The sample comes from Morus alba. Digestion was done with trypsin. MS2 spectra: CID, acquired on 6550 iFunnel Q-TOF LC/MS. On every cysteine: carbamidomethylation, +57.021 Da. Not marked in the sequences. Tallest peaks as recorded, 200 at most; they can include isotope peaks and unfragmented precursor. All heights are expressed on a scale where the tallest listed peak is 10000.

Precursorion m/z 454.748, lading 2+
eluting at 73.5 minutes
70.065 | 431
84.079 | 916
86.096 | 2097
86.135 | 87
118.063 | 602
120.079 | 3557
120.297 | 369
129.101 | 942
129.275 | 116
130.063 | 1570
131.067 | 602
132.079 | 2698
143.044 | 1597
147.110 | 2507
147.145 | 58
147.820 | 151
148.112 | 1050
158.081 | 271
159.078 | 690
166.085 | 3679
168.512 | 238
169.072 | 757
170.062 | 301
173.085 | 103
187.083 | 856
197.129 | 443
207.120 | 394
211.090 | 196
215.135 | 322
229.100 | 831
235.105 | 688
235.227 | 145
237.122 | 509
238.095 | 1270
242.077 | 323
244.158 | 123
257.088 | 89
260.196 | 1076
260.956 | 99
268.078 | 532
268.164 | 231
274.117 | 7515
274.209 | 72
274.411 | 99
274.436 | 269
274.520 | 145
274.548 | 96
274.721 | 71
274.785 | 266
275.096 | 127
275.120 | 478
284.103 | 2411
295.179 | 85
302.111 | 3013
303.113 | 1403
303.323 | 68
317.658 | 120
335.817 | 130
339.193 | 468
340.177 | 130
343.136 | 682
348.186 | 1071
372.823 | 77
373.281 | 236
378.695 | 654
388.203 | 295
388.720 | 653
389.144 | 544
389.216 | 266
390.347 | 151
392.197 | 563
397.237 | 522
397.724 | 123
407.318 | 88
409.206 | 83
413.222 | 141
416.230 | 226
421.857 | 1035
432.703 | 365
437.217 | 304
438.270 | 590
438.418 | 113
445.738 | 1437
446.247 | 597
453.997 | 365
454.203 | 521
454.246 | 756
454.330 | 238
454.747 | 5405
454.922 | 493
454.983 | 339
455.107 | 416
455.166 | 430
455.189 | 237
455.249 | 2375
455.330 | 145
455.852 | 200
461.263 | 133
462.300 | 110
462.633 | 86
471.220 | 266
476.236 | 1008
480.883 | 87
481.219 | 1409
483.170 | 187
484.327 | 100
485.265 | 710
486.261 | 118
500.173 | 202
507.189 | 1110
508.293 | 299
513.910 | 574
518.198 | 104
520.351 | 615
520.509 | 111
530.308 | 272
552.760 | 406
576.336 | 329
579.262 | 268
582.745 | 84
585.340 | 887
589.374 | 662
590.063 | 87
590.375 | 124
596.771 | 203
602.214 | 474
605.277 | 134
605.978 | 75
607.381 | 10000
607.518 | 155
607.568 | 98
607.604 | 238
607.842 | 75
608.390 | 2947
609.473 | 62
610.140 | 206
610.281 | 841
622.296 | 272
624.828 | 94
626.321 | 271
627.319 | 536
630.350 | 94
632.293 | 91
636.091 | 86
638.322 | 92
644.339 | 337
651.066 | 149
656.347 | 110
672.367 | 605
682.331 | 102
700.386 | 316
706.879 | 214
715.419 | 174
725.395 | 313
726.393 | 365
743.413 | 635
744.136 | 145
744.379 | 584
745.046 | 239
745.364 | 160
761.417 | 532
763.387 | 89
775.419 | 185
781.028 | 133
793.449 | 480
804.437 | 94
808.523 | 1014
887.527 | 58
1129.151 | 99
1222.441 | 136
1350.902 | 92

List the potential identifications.
DWSFILK
Confidence in the match: 99%

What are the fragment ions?
* 147.110 = y1+
* 260.196 = y2+
* 373.281 = y3+
* 520.351 = y4+
* 607.381 = y5+
* 793.449 = y6+
* 397.237 = y6++
* 302.111 = b2+
* 389.144 = b3+
* 129.101 = y1-H2O+
* 589.374 = y5-H2O+
* 388.720 = y6-NH3++
* 284.103 = b2-H2O+
* 518.198 = b4-H2O+
* 744.379 = b6-H2O+
* 274.117 = a2+
* 445.738 = p-H2O++
* 454.747 = p++
* 235.105 = internal SF
* 86.096 = immonium L/I
* 120.079 = immonium F
* 303.113 = b2+ isotope
* 590.375 = y5-H2O+ isotope

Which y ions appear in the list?
y1, y2, y3, y4, y5 and y6.

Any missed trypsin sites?
None present.

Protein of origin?
Aspartate aminotransferase (L484_014455, W9QJN2, Morus notabilis), residues 419 to 425.

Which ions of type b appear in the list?
b2 and b3.